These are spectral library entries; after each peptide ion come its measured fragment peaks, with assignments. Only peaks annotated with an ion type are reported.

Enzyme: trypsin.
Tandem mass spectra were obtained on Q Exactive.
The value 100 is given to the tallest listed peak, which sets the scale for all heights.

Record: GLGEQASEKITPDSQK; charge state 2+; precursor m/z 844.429
BEGIN PEAKS
x:129.102 i:78 label:y1-18;
x:130.086 i:15 label:y1-17;
x:143.118 i:38 label:a2;
x:147.113 i:23 label:y1;
x:159.077 i:10 label:internal-AS;
x:171.113 i:24 label:b2;
x:187.072 i:46 label:internal-GE;
x:213.087 i:12 label:internal-PD;
x:216.098 i:11 label:internal-SQ;
x:228.134 i:25 label:b3;
x:240.098 i:10 label:internal-EQ-18;
x:257.162 i:14 label:y2-18;
x:258.109 i:10 label:internal-EQ;
x:258.146 i:20 label:y2-17;
x:275.172 i:8 label:y2;
x:297.120 i:9 label:internal-GEQ-18;
x:315.130 i:23 label:internal-GEQ;
x:329.184 i:14 label:a4;
x:357.177 i:12 label:b4;
x:362.203 i:50 label:y3;
x:428.179 i:13 label:internal-PDSQ;
x:477.230 i:12 label:y4;
x:556.270 i:22 label:b6;
x:557.262 i:13 label:y5-17;
x:574.282 i:100 label:y5;
x:657.336 i:15 label:y12-18(2+);
x:675.332 i:52 label:y6;
x:788.411 i:23 label:y7;
x:916.510 i:19 label:y8;
x:1013.528 i:14 label:b10;
x:1045.560 i:10 label:y9;
x:1132.586 i:24 label:y10;
x:1203.621 i:27 label:y11
END PEAKS
Match confidence: high, 99%

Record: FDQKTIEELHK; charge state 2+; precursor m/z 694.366
BEGIN PEAKS
x:120.081 i:26 label:immonium F;
x:129.102 i:100 label:y1-18;
x:130.087 i:9 label:y1-17;
x:147.113 i:13 label:y1;
x:235.108 i:9 label:a2;
x:263.103 i:12 label:b2;
x:266.161 i:23 label:y2-18;
x:284.172 i:26 label:y2;
x:372.178 i:6 label:internal-IEE;
x:391.161 i:7 label:b3;
x:397.256 i:9 label:y3;
x:473.228 i:8 label:internal-TIEE;
x:526.299 i:7 label:y4;
x:554.809 i:6 label:y9-17(2+);
x:655.342 i:10 label:y5;
x:768.427 i:11 label:y6;
x:851.463 i:8 label:y7-18;
x:869.474 i:26 label:y7;
x:997.565 i:6 label:y8
END PEAKS
Match confidence: high, 99%